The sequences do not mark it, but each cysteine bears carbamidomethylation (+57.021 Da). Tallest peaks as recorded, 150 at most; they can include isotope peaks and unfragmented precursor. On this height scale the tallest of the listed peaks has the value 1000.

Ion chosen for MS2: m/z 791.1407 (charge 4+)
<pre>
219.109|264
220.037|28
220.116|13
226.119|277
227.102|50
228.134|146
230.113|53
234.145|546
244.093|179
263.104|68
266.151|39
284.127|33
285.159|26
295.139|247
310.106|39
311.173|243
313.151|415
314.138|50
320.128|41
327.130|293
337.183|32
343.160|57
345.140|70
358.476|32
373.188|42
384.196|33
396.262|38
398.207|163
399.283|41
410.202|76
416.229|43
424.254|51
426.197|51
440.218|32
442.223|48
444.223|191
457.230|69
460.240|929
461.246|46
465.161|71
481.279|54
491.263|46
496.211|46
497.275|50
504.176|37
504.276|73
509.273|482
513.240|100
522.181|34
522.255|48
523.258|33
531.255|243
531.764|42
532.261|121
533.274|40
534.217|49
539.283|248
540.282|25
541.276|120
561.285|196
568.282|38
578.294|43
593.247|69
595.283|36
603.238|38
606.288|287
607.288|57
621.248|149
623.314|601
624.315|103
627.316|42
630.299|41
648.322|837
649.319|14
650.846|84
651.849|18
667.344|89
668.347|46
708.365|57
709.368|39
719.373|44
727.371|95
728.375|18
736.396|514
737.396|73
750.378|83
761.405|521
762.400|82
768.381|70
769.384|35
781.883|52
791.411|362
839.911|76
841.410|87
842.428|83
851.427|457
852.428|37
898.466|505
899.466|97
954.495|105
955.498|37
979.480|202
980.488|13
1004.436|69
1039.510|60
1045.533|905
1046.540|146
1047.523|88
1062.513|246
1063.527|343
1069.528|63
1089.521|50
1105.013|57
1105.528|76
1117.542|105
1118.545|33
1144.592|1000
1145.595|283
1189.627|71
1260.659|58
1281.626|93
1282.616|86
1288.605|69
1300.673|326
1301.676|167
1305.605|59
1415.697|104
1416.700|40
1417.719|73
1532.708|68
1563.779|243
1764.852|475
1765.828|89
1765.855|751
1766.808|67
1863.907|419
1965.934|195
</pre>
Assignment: FAPGASPVNIDQTVSDFDGVVFHISTPESK
ID confidence: near certain
Chemical formula: C142H213N35O47; Error: -0.5 ppm; Explained intensity: 63%; Backbone bonds with an ion: 21 of 29; From protein: Arp2/3 complex 34 kDa subunit (SMACR_00432, A0A8S8ZUI1); Species: Sordaria macrospora; Measured neutral mass: 3160.534 Da; Residues whose order the peaks leave open: F1-A2, P3-G4, P7-V8, Q12-T13, S15-D16, G19-V20, P27-E28, S29-K30
Labelled peaks: 1144.592 [y10+], 460.240 [y4+], 1045.533 [y9+], 648.322 [y6+], 1765.855 [y16+ 13C], 234.145 [y2+], 761.405 [y7+], 898.466 [y8+], 509.273 [int PGASPV], 1764.852 [y16+], 1863.907 [y17+], 313.151 [int PGAS], 1300.673 [y12+], 327.130 [int DQT-H2O], 1145.595 [y10+ 13C], 226.119 [int APG], 219.109 [b2+], 539.283 [int PVNID], 531.255 [b6+], 311.173 [int PVN], 561.285 [y5+], 444.223 [b5+], 244.093 [int DQ], 1301.676 [y12+ 13C], 228.134 [int NI], 1046.540 [y9+ 13C], 532.261 [b6+ 13C], 954.495 [b10+], 1415.697 [y13+], 513.240 [b6-H2O+], 899.466 [y8+ 13C], 727.371 [b8+], 1281.626 [b13-NH3+], 841.410 [b9+], 650.846 [y12++], 410.202 [int PGASP], 465.161 [int SDFD], 345.140 [int DQT], 263.104 [int DF], 1069.528 [b11+], 343.160 [int NID], 708.365 [y13++], 230.113 [int QT], 781.883 [y14++], 424.254 [int PVNI], 227.102 [int PE], 442.223 [y4-H2O+], 461.246 [y4+ 13C], 416.229 [a5+], 373.188 [b4+], 630.299 [y6-H2O+], 1416.700 [y13+ 13C], 955.498 [b10+ 13C], 540.282 [int PVNID 13C], 728.375 [b8+ 13C], 649.319 [y6+ 13C]

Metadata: Material from Sordaria macrospora was analysed. Sample conditions: strain: R19027 (wild type); genotype: wild type; genome: PRJNA391581; material: mycelium; time: 7 days; medium: BMM liquid medium; method: trypsin digestion, pH 8. Digest: trypsin.